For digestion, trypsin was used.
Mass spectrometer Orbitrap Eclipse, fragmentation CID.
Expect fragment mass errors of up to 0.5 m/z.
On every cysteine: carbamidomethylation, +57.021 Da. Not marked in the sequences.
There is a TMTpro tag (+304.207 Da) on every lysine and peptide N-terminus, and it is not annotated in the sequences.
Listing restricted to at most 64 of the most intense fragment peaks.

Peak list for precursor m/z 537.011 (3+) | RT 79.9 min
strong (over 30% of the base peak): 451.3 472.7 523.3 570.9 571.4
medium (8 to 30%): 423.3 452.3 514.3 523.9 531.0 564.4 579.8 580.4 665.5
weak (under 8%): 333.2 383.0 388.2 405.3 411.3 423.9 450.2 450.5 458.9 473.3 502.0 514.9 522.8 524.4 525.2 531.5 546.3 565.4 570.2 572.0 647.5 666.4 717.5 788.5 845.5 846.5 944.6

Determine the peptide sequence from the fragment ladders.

The precursor has m/z 537.011 and charge 3+, which gives a neutral mass of 1608.011 Da.

The y ions, taken from the C-terminus, build up from water plus a proton (19.018):
y1 451.3: +432.3 = K(+304.21)
y2 564.4: +113.1 = L/I
y3 665.5: +101.1 = T
What is left from the last y ion to MH+: 943.5 = a gap (residues unknown)

b series (read from the N-terminus; start 1.007, a proton):
b? 717.5: +716.5 = a gap (residues unknown)
b? 788.5: +71.0 = A
b? 845.5: +57.0 = G
b? 944.6: +99.1 = V
Final b -> MH+ less water: 646.4 = a gap (residues unknown)

Putting the steps together: [716.5]AGVTLK. This is not a full sequence. Mass does not tell L from I, so L stands for either.

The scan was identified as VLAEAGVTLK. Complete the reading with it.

Gap 716.5 -> (+304.21)-VLAE (716.439)
The peptide's calculated mass is 1608.011 Da.

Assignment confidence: almost certain, 99%
Peaks accounted for: 451.3 is y1, 564.4 is y2, 665.5 is y3, 333.2 is y3^2, 717.5 is b4, 788.5 is b5, 845.5 is b6, 423.3 is b6^2, 944.6 is b7, 472.7 is b7^2, 523.3 is b8^2, 579.8 is b9^2, 514.3 is b8-18^2, 570.9 is b9-18^2, 531.0 is precursor-18^3, 452.3 is y1+i, 565.4 is y2+i, 666.4 is y3+i, 846.5 is b6+i